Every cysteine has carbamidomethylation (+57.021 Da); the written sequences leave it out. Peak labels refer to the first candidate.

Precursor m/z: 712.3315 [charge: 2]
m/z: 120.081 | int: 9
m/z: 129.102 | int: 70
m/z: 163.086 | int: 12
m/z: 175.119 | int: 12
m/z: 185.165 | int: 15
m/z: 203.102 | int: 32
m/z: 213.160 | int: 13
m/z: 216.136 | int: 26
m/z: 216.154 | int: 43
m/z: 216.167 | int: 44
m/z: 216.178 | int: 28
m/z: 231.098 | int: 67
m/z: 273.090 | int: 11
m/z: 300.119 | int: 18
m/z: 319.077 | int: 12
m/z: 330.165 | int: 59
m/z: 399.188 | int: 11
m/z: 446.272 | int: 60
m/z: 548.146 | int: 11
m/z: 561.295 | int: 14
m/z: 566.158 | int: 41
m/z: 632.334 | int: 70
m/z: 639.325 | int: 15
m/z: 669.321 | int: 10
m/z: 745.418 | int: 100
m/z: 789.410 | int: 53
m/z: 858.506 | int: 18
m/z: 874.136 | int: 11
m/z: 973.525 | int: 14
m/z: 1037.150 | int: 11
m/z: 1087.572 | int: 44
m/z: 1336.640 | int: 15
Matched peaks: y1 (175.119) | b2-CH4SO (273.090) | b2-H2O (319.077) | y4 (446.272) | b4-H2O (548.146) | y5 (561.295) | b4 (566.158) | y6 (632.334) | y7 (745.418) | y8 (858.506) | y9 (973.525) | y10 (1087.572)
Candidate sequences:
1. (ac)-M(ox)M(ox)NDIIADGLTR (confidence 0.99)
PTMs: acetylation on the N-terminus, oxidation on M1 and oxidation on M2
Theoretical neutral mass: 1422.6483 Da
Precursor mass error: +0.1 ppm
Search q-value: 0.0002
Neutral mass: 1422.648 Da

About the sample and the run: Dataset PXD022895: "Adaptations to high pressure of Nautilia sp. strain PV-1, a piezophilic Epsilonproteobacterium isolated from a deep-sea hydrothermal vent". Sample origin: Nautilia sp. PV-1. Sample conditions: strain: PV-1; material: cells; genome: NZ_CP026530. The digest was prepared with trypsin. Instrument | Q Exactive HF.